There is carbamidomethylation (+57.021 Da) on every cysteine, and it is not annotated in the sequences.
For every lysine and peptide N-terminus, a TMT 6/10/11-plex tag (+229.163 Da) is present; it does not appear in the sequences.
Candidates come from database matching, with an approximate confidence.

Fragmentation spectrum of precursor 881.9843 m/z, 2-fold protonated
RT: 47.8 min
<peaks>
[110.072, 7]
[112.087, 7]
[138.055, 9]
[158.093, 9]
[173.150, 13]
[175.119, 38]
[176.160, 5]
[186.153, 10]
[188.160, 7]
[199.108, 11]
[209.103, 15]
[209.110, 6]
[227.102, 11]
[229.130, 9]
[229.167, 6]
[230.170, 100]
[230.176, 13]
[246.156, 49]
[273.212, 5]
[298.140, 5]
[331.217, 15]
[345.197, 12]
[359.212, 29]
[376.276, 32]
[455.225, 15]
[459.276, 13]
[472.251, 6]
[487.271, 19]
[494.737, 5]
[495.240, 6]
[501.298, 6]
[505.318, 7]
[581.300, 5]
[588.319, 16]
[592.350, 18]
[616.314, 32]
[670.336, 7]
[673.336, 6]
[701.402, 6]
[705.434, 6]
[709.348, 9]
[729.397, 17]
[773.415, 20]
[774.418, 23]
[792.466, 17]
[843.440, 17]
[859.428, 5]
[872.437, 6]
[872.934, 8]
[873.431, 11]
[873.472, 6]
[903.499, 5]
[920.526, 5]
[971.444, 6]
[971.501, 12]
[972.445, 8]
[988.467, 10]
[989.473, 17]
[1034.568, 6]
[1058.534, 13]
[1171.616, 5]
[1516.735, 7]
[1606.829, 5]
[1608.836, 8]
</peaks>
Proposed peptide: EQELNQSISEK (99%)
Modifications: only the fixed ones
Formula: C69[13C]8H129N17[15N]2O27
Theoretical neutral mass: 1761.9514 Da
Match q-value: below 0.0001
Protein: Thyroid receptor-interacting protein 11 (TRIP11, Q15643)
Position in protein: 480-490
Taxon: Homo sapiens
Precursor neutral mass: 1761.954 Da
Stretches of unproven order: none
Assignments: 376.276: y1 | 505.318: y2 | 592.350: y3 | 705.434: y4 | 792.466: y5 | 920.526: y6 | 1034.568: y7 | 359.212: b1 | 487.271: b2 | 616.314: b3 | 729.397: b4 | 843.440: b5 | 971.501: b6 | 1058.534: b7 | 1171.616: b8 | 903.499: y6-17 | 331.217: a1 | 459.276: a2 | 588.319: a3 | 701.402: a4 | 873.472: p-17^2 | 230.170: cleaved tag

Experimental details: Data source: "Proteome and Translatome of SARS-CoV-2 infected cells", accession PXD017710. Derived from Homo sapiens. Recorded for this sample: run type: fraction series; material: cells; fraction: 2. Cleavage enzyme: trypsin. Instrument and fragmentation method: Q Exactive HF, HCD.